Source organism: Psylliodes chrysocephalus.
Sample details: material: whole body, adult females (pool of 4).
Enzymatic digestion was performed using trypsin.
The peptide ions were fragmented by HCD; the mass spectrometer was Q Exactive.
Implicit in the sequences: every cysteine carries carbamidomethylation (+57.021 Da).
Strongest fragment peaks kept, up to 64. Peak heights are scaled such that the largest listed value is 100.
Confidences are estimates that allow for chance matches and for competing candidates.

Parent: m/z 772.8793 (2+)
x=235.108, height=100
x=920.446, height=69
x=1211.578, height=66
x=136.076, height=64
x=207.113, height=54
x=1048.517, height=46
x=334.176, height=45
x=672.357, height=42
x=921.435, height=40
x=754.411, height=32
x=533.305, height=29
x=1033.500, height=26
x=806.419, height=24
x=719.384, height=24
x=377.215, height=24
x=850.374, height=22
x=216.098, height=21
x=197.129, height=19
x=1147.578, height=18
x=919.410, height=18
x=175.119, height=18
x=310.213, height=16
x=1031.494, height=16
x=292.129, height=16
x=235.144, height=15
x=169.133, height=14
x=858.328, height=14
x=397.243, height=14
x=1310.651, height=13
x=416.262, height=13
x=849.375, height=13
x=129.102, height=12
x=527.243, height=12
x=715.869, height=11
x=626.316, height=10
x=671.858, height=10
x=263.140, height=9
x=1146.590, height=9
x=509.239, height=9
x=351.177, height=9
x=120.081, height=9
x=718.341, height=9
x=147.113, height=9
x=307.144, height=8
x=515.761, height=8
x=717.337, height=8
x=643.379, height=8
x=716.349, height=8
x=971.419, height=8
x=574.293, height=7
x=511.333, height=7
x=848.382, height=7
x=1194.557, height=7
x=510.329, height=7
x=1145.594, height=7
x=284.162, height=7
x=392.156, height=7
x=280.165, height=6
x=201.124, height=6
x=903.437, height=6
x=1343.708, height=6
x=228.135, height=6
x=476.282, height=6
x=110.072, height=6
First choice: AYVYQNSWGVTTR
Estimated confidence: 99%
Share of listed intensity explained: 49% | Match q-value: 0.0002 | Protein match: Bifunctional glutamate/proline--tRNA ligase (PSYICH_LOCUS12295, A0A9P0GDY6) | Order not fixed by the main ion series: A1-Y2, Q5-N6
Fragment ions: 136.076 is immonium Y; 175.119 is y1; 201.124 is internal-VT; 207.113 is a2; 235.108 is b2; 235.144 is internal-YV-CO; 263.140 is internal-YV; 292.129 is internal-YQ; 334.176 is b3; 377.215 is y3; 476.282 is y4; 515.761 is y9-H2O++; 533.305 is y5; 719.384 is y6; 806.419 is y7; 903.437 is y8-NH3; 1031.494 is y9-NH3; 1048.517 is y9; 1194.557 is y10-NH3; 1211.578 is y10; 1310.651 is y11